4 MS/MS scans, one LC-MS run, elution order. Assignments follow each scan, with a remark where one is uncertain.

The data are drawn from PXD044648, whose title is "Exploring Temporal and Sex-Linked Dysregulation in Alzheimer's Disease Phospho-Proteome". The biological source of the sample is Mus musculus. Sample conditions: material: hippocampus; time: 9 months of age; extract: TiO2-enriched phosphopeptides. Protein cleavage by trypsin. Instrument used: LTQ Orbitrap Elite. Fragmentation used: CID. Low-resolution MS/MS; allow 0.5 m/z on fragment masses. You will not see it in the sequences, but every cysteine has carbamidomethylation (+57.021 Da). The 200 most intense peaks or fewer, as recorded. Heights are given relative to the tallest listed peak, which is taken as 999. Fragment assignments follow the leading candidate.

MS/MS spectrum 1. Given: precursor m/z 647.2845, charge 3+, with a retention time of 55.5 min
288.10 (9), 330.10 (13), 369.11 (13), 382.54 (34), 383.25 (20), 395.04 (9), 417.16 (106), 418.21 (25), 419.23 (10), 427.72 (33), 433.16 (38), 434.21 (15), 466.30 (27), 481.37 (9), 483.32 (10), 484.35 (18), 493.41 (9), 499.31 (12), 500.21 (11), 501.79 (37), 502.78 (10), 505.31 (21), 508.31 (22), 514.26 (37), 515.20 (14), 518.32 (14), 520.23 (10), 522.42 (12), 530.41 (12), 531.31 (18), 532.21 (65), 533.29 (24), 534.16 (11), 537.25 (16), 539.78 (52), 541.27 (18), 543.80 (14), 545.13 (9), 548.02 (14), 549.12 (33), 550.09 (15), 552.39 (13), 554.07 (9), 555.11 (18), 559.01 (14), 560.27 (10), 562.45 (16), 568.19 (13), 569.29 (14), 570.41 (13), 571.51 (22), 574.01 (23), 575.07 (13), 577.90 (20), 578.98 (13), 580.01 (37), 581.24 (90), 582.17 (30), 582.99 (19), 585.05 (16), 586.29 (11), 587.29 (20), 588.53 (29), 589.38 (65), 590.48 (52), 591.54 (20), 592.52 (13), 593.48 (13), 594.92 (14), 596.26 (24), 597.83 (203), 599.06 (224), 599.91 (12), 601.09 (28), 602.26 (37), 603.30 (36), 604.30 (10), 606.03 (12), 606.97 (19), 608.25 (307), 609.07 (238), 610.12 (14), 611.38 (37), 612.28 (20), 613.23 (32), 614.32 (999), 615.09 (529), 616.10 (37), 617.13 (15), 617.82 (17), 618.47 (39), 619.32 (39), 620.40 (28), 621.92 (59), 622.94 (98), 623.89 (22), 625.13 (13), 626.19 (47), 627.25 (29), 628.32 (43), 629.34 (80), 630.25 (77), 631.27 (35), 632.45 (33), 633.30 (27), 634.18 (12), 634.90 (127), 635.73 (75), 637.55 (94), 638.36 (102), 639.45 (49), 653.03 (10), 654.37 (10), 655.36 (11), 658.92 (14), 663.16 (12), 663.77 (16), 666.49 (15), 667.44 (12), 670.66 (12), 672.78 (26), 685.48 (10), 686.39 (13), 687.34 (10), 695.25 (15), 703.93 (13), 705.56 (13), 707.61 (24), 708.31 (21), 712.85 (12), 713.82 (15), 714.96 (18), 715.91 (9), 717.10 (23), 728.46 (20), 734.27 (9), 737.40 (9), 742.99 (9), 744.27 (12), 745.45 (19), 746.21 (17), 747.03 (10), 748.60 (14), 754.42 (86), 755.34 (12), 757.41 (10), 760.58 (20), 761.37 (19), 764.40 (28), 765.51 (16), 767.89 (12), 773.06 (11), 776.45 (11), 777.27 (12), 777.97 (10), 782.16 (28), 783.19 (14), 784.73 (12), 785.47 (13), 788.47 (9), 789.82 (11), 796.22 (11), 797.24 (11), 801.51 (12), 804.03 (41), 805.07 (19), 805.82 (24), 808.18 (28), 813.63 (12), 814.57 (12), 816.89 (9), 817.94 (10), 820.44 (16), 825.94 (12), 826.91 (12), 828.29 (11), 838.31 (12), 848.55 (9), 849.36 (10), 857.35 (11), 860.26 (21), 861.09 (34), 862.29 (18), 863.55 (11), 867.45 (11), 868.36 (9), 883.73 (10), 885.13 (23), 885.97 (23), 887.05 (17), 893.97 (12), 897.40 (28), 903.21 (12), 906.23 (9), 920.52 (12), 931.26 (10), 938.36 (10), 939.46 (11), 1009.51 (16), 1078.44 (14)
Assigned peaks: 433.16 -> y4, 596.26 -> y5 +Y, 637.55 -> b12^2+, 754.42 -> b14^2+ +AY, 417.16 -> y8-98^2+, 614.32 -> prec-98^3+, 434.21 -> y4 isotope
ID: EPADLDPEAAS(+79.97)PAYSQAK
Match confidence: 0.99
Alternative assignments: nothing close
Modified residues: phosphorylation on S11 | Elemental formula: C80H123N20O34P | Precursor mass error: +3.5 ppm

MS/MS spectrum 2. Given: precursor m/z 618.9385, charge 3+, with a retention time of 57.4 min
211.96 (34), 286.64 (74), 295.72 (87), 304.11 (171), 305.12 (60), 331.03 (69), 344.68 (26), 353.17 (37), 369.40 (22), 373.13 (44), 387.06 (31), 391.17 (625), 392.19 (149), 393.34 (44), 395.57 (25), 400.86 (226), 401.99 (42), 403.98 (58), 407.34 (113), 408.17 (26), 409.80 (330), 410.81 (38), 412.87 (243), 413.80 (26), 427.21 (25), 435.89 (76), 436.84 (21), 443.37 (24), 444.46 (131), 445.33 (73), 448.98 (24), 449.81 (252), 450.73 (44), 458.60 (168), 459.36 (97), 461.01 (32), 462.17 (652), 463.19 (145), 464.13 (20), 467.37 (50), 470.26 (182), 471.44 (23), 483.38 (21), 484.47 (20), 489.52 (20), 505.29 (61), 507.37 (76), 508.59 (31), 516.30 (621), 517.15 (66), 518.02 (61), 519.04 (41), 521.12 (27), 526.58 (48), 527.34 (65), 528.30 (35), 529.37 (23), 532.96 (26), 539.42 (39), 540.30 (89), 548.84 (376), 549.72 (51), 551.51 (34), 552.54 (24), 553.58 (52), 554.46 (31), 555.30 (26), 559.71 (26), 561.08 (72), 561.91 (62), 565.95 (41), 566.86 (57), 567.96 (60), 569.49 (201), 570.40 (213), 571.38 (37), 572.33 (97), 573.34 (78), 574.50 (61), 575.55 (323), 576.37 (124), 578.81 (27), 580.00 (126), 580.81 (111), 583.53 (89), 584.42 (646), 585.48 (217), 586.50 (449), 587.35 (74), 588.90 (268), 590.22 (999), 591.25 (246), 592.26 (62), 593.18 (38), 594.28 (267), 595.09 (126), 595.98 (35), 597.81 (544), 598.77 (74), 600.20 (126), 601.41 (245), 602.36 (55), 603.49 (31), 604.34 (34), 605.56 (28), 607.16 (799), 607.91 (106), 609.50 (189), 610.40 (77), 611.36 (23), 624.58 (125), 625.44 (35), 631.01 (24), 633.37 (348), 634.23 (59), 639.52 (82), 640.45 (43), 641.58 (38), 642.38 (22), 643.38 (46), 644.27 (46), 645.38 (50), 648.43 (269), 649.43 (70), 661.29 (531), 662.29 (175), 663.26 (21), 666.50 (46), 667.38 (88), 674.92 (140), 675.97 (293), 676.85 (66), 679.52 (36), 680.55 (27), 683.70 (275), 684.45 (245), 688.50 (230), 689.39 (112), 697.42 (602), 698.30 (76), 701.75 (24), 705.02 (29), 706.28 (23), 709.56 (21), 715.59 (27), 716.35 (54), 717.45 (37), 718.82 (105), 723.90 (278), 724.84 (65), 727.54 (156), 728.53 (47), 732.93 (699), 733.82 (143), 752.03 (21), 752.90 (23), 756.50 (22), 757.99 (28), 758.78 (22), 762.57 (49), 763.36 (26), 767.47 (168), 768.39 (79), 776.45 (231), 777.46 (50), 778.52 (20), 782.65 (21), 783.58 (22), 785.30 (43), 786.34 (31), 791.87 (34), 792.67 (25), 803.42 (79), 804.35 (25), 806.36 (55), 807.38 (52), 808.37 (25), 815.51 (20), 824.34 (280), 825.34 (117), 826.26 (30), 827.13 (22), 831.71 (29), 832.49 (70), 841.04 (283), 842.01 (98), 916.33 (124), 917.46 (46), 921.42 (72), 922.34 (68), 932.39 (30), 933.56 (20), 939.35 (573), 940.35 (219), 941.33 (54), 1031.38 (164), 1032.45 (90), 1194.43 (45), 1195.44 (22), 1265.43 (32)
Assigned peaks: 304.11 -> y2 +ER, 391.17 -> y3 +S, 462.17 -> y4 +A, 590.22 -> y5 +Q, 295.72 -> y5^2+, 661.29 -> y6 +A, 824.34 -> y7 +Y, 412.87 -> y7^2+, 939.35 -> y8 +D, 470.26 -> y8^2+, 570.40 -> y10^2+ +SL, 675.97 -> y12^2+ +PN, 916.33 -> b8, 458.60 -> b8^2+, 1031.38 -> b9 +D, 516.30 -> b9^2+, 1194.43 -> b10 +Y, 597.81 -> b10^2+, 1265.43 -> b11 +A, 633.37 -> b11^2+, 697.42 -> b12^2+ +Q, 732.93 -> b13^2+ +A, 776.45 -> b14^2+ +S, 841.04 -> b15^2+ +E, 409.80 -> b8-98^2+, 449.81 -> b8-18^2+, 548.84 -> b10-98^2+, 588.90 -> b10-18^2+, 584.42 -> b11-98^2+, 648.43 -> b12-98^2+, 683.70 -> b13-98^2+, 727.54 -> b14-98^2+, 791.87 -> b15-98^2+, 586.50 -> prec-98^3+, 392.19 -> y3 isotope, 463.19 -> y4 isotope, 591.25 -> y5 isotope, 662.29 -> y6 isotope, 825.34 -> y7 isotope, 917.46 -> b8 isotope, 940.35 -> y8 isotope, 1032.45 -> b9 isotope, 1195.44 -> b10 isotope
ID: S(+79.97)HSLPNSLDYAQASER
Match confidence: 0.80
Alternative assignments: SHS(+79.97)LPNSLDYAQASER, probability 0.20
The doubt is over which residue is modified.

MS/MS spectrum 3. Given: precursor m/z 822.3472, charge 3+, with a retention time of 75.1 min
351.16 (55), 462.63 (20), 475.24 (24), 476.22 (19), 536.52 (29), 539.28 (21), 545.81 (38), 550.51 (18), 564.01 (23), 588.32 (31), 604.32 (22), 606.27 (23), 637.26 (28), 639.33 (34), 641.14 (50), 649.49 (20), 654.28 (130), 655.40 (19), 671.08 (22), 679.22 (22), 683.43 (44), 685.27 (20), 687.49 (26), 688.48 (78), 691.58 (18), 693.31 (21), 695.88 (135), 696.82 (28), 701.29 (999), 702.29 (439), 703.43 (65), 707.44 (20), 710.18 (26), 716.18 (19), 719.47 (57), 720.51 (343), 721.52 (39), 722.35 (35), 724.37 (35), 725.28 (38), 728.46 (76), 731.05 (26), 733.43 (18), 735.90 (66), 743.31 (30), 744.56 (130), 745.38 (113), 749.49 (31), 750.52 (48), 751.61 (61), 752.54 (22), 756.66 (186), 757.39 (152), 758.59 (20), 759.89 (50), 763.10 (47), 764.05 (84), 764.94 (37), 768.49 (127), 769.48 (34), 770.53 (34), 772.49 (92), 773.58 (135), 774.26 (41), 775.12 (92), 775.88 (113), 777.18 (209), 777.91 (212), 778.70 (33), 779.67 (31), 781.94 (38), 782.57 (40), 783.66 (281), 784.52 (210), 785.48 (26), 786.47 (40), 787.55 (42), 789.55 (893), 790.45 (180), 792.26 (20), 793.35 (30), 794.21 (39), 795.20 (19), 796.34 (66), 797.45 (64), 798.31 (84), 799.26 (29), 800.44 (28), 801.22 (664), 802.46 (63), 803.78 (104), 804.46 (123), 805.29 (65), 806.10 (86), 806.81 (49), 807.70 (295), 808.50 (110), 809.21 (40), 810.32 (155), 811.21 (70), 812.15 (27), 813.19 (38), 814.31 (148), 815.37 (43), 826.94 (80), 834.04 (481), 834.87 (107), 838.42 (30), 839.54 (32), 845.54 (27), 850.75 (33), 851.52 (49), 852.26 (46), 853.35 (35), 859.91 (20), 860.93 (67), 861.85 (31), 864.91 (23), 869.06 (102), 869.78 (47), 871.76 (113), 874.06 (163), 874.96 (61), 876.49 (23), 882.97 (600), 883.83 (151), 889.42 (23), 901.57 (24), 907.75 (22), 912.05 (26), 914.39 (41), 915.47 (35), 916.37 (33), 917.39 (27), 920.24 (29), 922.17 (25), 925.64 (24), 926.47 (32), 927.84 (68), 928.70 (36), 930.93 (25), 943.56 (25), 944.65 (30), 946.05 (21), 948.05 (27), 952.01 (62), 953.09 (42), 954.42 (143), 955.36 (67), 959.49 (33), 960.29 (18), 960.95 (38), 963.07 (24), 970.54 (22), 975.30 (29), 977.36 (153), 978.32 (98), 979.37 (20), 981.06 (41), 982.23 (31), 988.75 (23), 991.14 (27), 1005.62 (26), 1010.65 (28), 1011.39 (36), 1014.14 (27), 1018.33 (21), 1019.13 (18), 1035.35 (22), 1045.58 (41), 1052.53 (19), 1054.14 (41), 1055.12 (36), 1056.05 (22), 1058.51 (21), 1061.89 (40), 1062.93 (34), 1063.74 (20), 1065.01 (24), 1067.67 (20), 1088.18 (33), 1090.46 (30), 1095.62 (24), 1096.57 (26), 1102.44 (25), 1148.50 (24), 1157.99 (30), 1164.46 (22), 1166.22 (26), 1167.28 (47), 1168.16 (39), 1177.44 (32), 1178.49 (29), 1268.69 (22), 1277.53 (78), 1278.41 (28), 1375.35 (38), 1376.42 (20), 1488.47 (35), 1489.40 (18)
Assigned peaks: 475.24 -> y4, 701.29 -> y6 +PE, 814.31 -> y7 +I, 977.36 -> y8 +Y, 1090.46 -> y9 +I, 807.70 -> y13^2+, 564.01 -> b5, 1375.35 -> b12, 1488.47 -> b13 +I, 744.56 -> b13^2+, 882.97 -> b15^2+ +YI, 695.88 -> b13-98^2+, 777.18 -> b14-98^2+, 834.04 -> b15-98^2+, 789.55 -> prec-98^3+, 702.29 -> y6 isotope, 815.37 -> y7 isotope, 978.32 -> y8 isotope, 1376.42 -> b12 isotope, 1489.40 -> b13 isotope
ID: HS(+79.97)SATESADS(+79.97)IEIYIPEAQTR
Match confidence: 0.35
Alternative assignments: HSS(+79.97)ATESADS(+79.97)IEIYIPEAQTR, probability 0.25; HSSAT(+79.97)ESADS(+79.97)IEIYIPEAQTR, probability 0.10; HSSATES(+79.97)ADS(+79.97)IEIYIPEAQTR, probability 0.10; something unlisted, probability 0.20
The doubt is over which residue is modified.

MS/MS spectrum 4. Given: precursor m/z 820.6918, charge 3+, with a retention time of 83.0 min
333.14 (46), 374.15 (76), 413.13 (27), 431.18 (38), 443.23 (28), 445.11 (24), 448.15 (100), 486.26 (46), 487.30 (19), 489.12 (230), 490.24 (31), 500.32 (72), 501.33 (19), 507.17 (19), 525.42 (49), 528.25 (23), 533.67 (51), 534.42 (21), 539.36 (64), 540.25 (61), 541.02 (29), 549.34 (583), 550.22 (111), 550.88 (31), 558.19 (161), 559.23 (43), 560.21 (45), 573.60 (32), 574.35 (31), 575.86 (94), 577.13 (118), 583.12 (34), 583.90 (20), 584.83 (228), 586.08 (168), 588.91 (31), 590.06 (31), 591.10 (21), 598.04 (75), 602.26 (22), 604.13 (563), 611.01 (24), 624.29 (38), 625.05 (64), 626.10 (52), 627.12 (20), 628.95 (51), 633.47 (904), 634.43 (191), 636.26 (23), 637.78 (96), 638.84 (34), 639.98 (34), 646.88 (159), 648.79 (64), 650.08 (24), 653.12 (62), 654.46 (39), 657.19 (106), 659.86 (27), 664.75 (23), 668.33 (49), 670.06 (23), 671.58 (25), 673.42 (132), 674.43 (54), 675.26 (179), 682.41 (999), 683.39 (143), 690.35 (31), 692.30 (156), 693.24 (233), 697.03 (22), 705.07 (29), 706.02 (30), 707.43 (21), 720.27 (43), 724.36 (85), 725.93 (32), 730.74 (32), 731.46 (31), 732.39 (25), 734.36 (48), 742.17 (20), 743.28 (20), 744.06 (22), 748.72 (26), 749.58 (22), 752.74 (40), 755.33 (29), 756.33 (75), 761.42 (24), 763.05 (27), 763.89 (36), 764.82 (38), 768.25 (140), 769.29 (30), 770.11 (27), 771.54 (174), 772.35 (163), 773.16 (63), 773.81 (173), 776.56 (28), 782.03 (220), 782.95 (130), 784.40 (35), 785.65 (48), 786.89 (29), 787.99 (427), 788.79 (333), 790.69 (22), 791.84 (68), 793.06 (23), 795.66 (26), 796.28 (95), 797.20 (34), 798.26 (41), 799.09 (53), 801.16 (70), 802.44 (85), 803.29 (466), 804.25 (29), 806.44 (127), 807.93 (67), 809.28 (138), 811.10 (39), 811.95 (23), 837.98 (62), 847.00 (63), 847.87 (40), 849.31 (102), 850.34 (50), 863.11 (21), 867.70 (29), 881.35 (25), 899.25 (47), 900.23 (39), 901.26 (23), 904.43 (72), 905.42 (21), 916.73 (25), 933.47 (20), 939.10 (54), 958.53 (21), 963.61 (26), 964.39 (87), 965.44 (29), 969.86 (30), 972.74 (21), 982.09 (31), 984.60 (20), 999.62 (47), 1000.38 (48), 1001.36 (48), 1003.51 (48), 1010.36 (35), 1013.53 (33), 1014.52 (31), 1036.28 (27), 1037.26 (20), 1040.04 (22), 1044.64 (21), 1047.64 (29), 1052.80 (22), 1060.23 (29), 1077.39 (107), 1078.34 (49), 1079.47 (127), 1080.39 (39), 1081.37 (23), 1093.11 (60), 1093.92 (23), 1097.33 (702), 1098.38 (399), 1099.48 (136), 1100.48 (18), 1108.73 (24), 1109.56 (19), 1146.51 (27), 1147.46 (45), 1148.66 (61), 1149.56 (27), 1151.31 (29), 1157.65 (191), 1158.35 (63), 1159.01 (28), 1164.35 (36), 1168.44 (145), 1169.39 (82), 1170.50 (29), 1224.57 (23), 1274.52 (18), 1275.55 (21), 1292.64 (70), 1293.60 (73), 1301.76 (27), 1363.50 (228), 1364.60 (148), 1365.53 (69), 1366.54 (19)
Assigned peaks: 486.26 -> y4, 768.25 -> y6 +DS(+79.97), 1000.38 -> y8 +TM, 1097.33 -> y9 +P, 549.34 -> y9^2+, 1168.44 -> y10 +A, 584.83 -> y10^2+, 806.44 -> y14^2+, 720.27 -> b5, 849.31 -> b6 +E, 964.39 -> b7 +D, 1077.39 -> b8 +L, 1292.64 -> b10 +SQ, 646.88 -> b10^2+, 1363.50 -> b11 +A, 682.41 -> b11^2+, 1157.65 -> b19^2+, 1079.47 -> y9-18, 575.86 -> y10-18^2+, 637.78 -> b10-18^2+, 633.47 -> b11-98^2+, 673.42 -> b11-18^2+, 692.30 -> y12^2+ or a5, 787.99 -> prec-98^3+, 487.30 -> y4 isotope, 769.29 -> y6 isotope, 850.34 -> b6 isotope, 965.44 -> b7 isotope, 1078.34 -> b8 isotope, 1098.38 -> y9 isotope, 1169.39 -> y10 isotope, 1364.60 -> b11 isotope
ID: RLS(+79.97)PWEDLSQAPTMDS(+79.97)PLEK
Match confidence: 0.99
Alternative assignments: nothing close
Modified residues: phosphorylation on S3 and phosphorylation on S16 | Elemental formula: C100H160N26O40P2S | Precursor mass error: +2.2 ppm